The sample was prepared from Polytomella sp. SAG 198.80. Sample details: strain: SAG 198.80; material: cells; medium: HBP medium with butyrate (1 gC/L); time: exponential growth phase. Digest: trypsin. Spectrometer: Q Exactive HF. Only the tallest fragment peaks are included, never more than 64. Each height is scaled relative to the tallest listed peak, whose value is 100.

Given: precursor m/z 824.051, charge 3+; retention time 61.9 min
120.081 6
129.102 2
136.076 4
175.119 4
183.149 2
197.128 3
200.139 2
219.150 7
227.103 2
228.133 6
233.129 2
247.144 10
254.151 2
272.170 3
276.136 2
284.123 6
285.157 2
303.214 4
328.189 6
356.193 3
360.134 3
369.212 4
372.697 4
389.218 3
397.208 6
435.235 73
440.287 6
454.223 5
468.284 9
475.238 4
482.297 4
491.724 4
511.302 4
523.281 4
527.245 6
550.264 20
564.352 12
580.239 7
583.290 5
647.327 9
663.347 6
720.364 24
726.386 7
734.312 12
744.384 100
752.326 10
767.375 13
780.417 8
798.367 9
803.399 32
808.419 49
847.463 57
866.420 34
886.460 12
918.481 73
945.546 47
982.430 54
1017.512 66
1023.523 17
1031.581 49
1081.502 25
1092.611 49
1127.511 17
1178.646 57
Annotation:
m/z 120.08: imm. F
m/z 136.08: imm. Y
m/z 175.12: y1
m/z 219.15: a2
m/z 247.14: b2
m/z 328.19: int LVD
m/z 435.24: y3
m/z 491.72: y8²⁺
m/z 550.26: y4
m/z 663.35: y5
m/z 720.36: y6
m/z 803.40: y7-CH4SO
m/z 982.43: y8
m/z 1081.50: y9
Candidate: VFFPYTM(+15.99)AATMLVDM(+15.99)GIDPYR (moderate); else VFFPYTMAATM(+15.99)LVDM(+15.99)GIDPYR (very weak)
Localization is not certain.
Observed mass: 2469.131 Da